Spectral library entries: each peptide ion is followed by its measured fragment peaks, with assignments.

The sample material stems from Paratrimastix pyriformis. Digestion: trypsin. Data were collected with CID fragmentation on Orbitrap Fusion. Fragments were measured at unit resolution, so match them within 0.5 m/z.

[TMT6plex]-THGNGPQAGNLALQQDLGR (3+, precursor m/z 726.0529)
345.28 | 66 y3
346.13 | 50
405.75 | 50
460.36 | 161 y4
461.31 | 413 b7^2
468.18 | 68 b2
496.63 | 87 b8^2
497.26 | 150 a3
507.51 | 53 y9^2
516.59 | 56
525.32 | 75
529.92 | 89
574.14 | 95
582.58 | 372 b10^2
586.54 | 61
588.09 | 127 y5
589.12 | 75
607.52 | 74
624.65 | 101
625.60 | 88
628.87 | 56
630.30 | 132
639.03 | 999 b11^2
641.42 | 58
662.34 | 102
665.98 | 261
666.89 | 72
668.95 | 76
672.71 | 59
673.92 | 110
674.63 | 503 b12^2
675.59 | 63
677.28 | 147
678.33 | 61
693.64 | 113
694.65 | 884
696.34 | 95 b5
698.56 | 51
701.37 | 115
705.43 | 250
707.45 | 70
708.34 | 142
709.96 | 54
714.66 | 248
715.51 | 96
716.31 | 190 y6
717.40 | 152
794.69 | 74
795.41 | 98 b14^2
829.40 | 213 y7
830.36 | 152
859.56 | 78
900.75 | 612 y8
902.36 | 103
916.52 | 86 b16^2
964.82 | 82
972.91 | 81 b17^2
973.63 | 175
1001.92 | 61
1006.76 | 66
1014.68 | 75
1127.82 | 59
1184.64 | 114 y11
1185.62 | 89 y11+i
P(correct): 0.99

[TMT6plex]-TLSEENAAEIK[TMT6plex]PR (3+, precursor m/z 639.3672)
227.10 | 34
230.26 | 87
340.27 | 81
364.45 | 34
371.84 | 67
403.20 | 34
416.33 | 94 a2
439.38 | 55
444.37 | 53 b2
445.92 | 199
488.00 | 43 b7^2
505.58 | 329
507.55 | 41 y7^2
529.81 | 41
540.35 | 73
543.78 | 50
552.91 | 126
564.42 | 116 y8^2
585.37 | 44
594.45 | 164
607.91 | 107
611.36 | 91 y3-H2O
612.55 | 38 y3-H2O+i
619.13 | 82
621.65 | 91
622.60 | 122
624.86 | 110
627.79 | 999
629.18 | 196 y9^2 or y3
631.04 | 42
633.61 | 250 parent-H2O^3
650.86 | 41
656.42 | 44
660.39 | 69 b4
671.48 | 54
680.41 | 136
703.38 | 55
712.54 | 94
728.62 | 36
737.12 | 66 y11^2
739.97 | 53
742.57 | 40 y4
749.46 | 49
780.43 | 179
789.44 | 120 b5
790.37 | 37 b5+i
793.89 | 67
798.94 | 65
813.44 | 99
823.34 | 150 b11^2
831.43 | 38
844.49 | 86
845.91 | 76
862.56 | 120 b12-H2O^2
863.60 | 128
871.48 | 69
872.37 | 52
873.02 | 51
880.02 | 201
881.56 | 487
890.53 | 86
891.54 | 65
1009.60 | 88
1010.65 | 67
P(correct): 0.99

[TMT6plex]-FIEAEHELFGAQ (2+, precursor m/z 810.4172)
275.18 | 13 y3
361.27 | 10
377.30 | 18
422.20 | 68 y4
423.13 | 23 y4+i
478.99 | 94 b6^2
490.55 | 18
500.18 | 17
518.37 | 12
529.59 | 58
535.11 | 53
536.25 | 21
543.54 | 608 b7^2
544.78 | 18
586.19 | 52
591.03 | 41
593.26 | 13
600.14 | 741 b8^2
601.17 | 31
619.40 | 42 b3
620.41 | 25
650.67 | 13
655.29 | 11
659.64 | 160
660.93 | 14
664.70 | 55
673.68 | 629 b9^2
674.82 | 32
688.31 | 23
690.37 | 33 b4
691.40 | 16 b4+i
693.53 | 19
702.23 | 999 b10^2
703.42 | 55
723.74 | 161
724.80 | 11
728.50 | 15
737.79 | 936 b11^2
739.19 | 38
746.38 | 40
778.90 | 10
784.52 | 11
787.73 | 11
792.32 | 12
793.22 | 23
799.21 | 11
800.08 | 12
802.03 | 307
819.39 | 62 b5
820.41 | 53
956.50 | 52 b6
957.46 | 56
1001.46 | 10
1002.46 | 15
1058.57 | 12
1085.58 | 67 b7
1086.68 | 113
1198.74 | 82 b8
1199.82 | 166
1201.13 | 11
1244.66 | 10
1346.89 | 32
1474.84 | 14
P(correct): 0.99

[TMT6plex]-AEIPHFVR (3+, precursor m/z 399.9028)
166.07 | 19
175.16 | 58 y1
207.24 | 50
230.24 | 18
235.19 | 101
257.06 | 13
270.89 | 27
273.35 | 18
274.28 | 116 y2
279.77 | 325 y4^2
284.75 | 61
301.29 | 45 b1
319.26 | 58
320.79 | 38
325.51 | 13
326.27 | 16
328.29 | 720 y5^2
329.21 | 109
330.06 | 71
334.55 | 37
367.23 | 32
375.57 | 359
377.39 | 32
378.78 | 43
380.18 | 26
382.08 | 17
384.83 | 264 y6^2
386.16 | 27
389.23 | 317 b5^2
389.94 | 32
393.93 | 78
411.25 | 19
421.28 | 861 y3
422.34 | 63 y3+i
429.27 | 26
430.28 | 700 b2
431.28 | 62 b2+i
447.35 | 27
448.86 | 38
462.83 | 75 b6^2
494.06 | 39
496.22 | 20
512.30 | 36 b7^2
515.32 | 69 a3
516.34 | 13
520.30 | 17
521.42 | 67
525.53 | 50
529.31 | 41
530.39 | 33
539.37 | 69
540.35 | 54
541.31 | 27
542.22 | 41
543.33 | 999 b3
544.36 | 80 b3+i
558.28 | 451 y4
559.30 | 57 y4+i
568.27 | 19
640.41 | 85 b4
655.33 | 212 y5
656.35 | 41 y5+i
657.41 | 20
658.42 | 20
P(correct): 0.99

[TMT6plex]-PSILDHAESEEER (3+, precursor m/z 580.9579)
175.16 | 68 y1
248.30 | 842
304.19 | 427 y2
345.36 | 64
378.48 | 56
432.94 | 635 y3
437.72 | 113
446.83 | 812 b6^2
468.28 | 192
473.25 | 152 b7-H2O^2
482.32 | 893 b7^2
493.64 | 629 y8^2
494.33 | 79
502.69 | 247
516.38 | 49
523.94 | 50
527.45 | 57 b3
532.65 | 80
533.35 | 55
534.02 | 49
535.67 | 52
537.85 | 104 b8-H2O^2
541.48 | 60
545.42 | 153
546.81 | 494 b8^2
550.73 | 173
551.38 | 91 y9^2
559.38 | 99
560.35 | 209
561.36 | 49
562.25 | 123 y4
563.15 | 121
565.39 | 74
566.28 | 74
567.09 | 66
569.04 | 170
571.60 | 54
572.34 | 233
574.94 | 999 parent-H2O^3
576.15 | 52
640.46 | 92 b4
645.89 | 124 b10-H2O^2
649.46 | 384 y5
654.83 | 160 b10^2
691.34 | 57
703.71 | 77
710.26 | 121
710.99 | 65
712.79 | 510
716.32 | 71
718.26 | 96
719.40 | 875 b11^2
738.36 | 158
747.38 | 790
755.45 | 370 b5
756.42 | 72 b5+i
760.20 | 110
778.31 | 751 y6
779.48 | 92 y6+i
783.78 | 238 b12^2
849.46 | 702 y7
986.41 | 66 y8
987.28 | 66
1101.41 | 53 y9
P(correct): 0.99